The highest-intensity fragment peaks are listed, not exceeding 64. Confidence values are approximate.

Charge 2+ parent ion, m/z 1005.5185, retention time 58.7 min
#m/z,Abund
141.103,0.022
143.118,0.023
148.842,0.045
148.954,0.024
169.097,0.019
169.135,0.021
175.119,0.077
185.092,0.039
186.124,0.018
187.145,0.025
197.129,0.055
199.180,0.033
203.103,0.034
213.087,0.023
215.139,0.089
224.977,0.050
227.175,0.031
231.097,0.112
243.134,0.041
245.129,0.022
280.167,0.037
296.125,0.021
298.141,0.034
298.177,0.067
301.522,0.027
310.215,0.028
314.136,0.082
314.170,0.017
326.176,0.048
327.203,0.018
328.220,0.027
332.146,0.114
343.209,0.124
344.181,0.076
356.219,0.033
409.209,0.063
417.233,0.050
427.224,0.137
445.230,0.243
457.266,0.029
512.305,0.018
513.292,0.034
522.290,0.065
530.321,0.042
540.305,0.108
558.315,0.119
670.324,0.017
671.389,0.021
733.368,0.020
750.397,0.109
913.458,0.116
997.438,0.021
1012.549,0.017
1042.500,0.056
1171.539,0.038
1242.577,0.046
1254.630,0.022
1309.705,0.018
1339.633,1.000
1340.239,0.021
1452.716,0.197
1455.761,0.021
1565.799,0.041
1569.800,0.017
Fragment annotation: {"y1 +R": 175.119, "y3 +PA": 343.209, "y6 +PFY": 750.397, "y7 +Y": 913.458, "y8 +E": 1042.500, "y9 +E": 1171.539, "y10 +A": 1242.577, "y11 +P": 1339.633, "y11++": 670.324, "y12 +L": 1452.716, "y13 +I": 1565.799, "b2 +IT": 215.139, "b4 +TE": 445.230, "b5 +I": 558.315, "y6-NH3": 733.368, "b2-H2O": 197.129, "b3-H2O": 298.177, "b5-H2O": 540.305, "a2": 187.145, "a4": 417.233, "a5": 530.321, "internal-PA-CO": 141.103, "internal-PA": 169.097, "internal-TT-H2O": 185.092, "internal-IL-CO": 199.180, "internal-TT": 203.103, "internal-TE-H2O": 213.087, "internal-IL": 227.175, "internal-TE": 231.097, "internal-EI": 243.134, "internal-PF": 245.129, "internal-PAE": 298.141, "internal-TTE-H2O": 314.136, "internal-TTE": 332.146, "internal-TEI": 344.181, "internal-EIL": 356.219, "internal-TEIL": 457.266}
Top hit: ITTEILPAEEYPFYPAR, 0.99
Precursor error: +3.9 ppm | Backbone bonds with an ion: 11 of 16 | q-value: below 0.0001

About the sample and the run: The biological source of the sample is Streptomyces peucetius subsp. caesius. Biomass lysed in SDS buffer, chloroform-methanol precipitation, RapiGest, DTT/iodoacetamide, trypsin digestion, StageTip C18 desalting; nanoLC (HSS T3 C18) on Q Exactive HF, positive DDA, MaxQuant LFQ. The proteins were cleaved with trypsin. Fragmentation by HCD; spectra measured on Q Exactive HF.